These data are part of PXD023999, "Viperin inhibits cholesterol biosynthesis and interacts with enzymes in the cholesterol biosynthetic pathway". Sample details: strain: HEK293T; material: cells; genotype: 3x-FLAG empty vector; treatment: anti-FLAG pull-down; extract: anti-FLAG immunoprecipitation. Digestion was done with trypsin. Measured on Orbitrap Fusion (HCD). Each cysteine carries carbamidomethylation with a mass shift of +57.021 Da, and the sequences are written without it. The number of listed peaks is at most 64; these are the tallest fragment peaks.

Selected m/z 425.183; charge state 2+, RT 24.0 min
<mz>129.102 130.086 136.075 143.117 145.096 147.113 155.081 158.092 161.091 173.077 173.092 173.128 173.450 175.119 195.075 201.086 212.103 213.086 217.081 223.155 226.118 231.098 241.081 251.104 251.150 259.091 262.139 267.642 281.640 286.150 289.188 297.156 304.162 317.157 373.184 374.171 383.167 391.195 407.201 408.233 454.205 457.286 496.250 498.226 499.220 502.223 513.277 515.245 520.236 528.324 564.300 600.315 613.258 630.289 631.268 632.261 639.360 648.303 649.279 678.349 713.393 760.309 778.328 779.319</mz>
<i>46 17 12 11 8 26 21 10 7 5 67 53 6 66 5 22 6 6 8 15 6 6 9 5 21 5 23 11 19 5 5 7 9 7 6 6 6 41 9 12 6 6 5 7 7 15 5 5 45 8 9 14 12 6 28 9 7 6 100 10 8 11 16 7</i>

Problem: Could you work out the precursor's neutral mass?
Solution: 848.351 Da. Working: subtract the proton mass 1.00728 from the m/z, then multiply by 2.

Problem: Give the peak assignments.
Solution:
158.092  y1-17
173.092  a2
175.119  y1
201.086  b2
217.081  int. ES
231.098  int. EE-28
241.081  int. EE-18
259.091  int. EE
286.150  y2-18
304.162  y2
373.184  y3-18
374.171  y3-17
391.195  y3
502.223  y4-18
520.236  y4
631.268  y5-18
649.279  y5
760.309  y6-18
778.328  y6

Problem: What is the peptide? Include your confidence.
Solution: AEEESER
Match confidence: 99%
Alternatives: none

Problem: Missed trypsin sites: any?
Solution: Zero.

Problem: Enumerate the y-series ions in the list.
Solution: y1, y2, y3, y4, y5 and y6.

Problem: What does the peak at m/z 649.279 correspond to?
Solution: Ion: y5. m/z: 649.279. Corresponds to the last 5 residues (EESER), charge 1+.